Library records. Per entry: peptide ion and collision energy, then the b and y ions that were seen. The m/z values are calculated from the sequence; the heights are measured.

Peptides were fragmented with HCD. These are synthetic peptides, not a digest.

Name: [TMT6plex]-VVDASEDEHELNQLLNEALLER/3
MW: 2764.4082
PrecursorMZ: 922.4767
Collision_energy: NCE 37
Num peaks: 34
175.1190 27 y1
304.1616 5 y2
329.2386 18 b1
417.2456 10 y3
428.3070 14 b2
530.3297 7 y4
543.3340 42 b3
601.3668 20 y5
606.2907 74 b9(2+)
614.3711 14 b4
670.8120 88 b10(2+)
701.4031 15 b5
727.3541 20 b11(2+)
730.4094 10 y6
784.3755 21 b12(2+)
830.4457 14 b6
844.4523 28 y7
846.4574 4 y14(2+)
848.4048 28 b13(2+)
904.9468 8 b14(2+)
945.4727 73 b7
957.5364 44 y8
961.4889 4 b15(2+)
1018.5103 2 b16(2+)
1070.6205 33 y9
1074.5153 100 b8
1076.5294 4 y18(2+)
1083.0316 2 b17(2+)
1198.6790 22 y10
1211.5742 5 b9
1312.7219 42 y11
1340.6167 3 b10
1425.8060 33 y12
1554.8486 18 y13

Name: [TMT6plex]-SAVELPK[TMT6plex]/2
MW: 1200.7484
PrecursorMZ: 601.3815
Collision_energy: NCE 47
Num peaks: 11
317.2022 45 b1
358.2312 1 y4(2+)
376.2757 24 y1
388.2393 58 b2
473.3285 100 y2
487.3078 44 b3
586.4125 11 y3
616.3503 92 b4
715.4551 5 y4
729.4344 15 b5
814.5236 2 y5

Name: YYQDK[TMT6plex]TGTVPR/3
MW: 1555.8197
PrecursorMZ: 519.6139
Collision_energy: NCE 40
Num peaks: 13
175.1190 45 y1
272.1717 53 y2
327.1339 8 b2
371.2401 13 y3
455.1925 1 b3
472.2878 25 y4
494.3111 86 y7(2+)
529.3093 52 y5
551.8245 74 y8(2+)
615.8538 100 y9(2+)
630.3569 52 y6
697.3855 37 y10(2+)
1102.6418 2 y8

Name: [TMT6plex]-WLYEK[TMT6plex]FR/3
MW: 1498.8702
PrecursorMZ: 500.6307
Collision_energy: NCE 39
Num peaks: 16
175.1190 100 y1
322.1874 12 y2
340.2263 62 y3(2+)
404.7476 6 y4(2+)
416.2495 55 b1
486.2792 23 y5(2+)
529.3336 74 b2
542.8213 44 y6(2+)
589.8524 71 b5(2+)
663.3865 42 b6(2+)
679.4453 4 y3
692.3969 22 b3
808.4879 5 y4
821.4395 15 b4
971.5512 8 y5
1084.6353 9 y6

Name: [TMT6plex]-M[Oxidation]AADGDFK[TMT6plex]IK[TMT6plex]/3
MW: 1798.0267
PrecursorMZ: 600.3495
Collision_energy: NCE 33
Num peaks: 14
376.2757 16 y1
377.2056 6 b1
423.8125 3 y3(2+)
448.2427 2 b2
489.3598 8 y2
497.3467 100 y4(2+)
554.8602 1 y5(2+)
583.3709 60 y6(2+)
634.3068 10 b4
640.8843 3 y7(2+)
655.8444 4 b8(2+)
676.4030 8 y8(2+)
711.9215 22 y9(2+)
806.3552 14 b6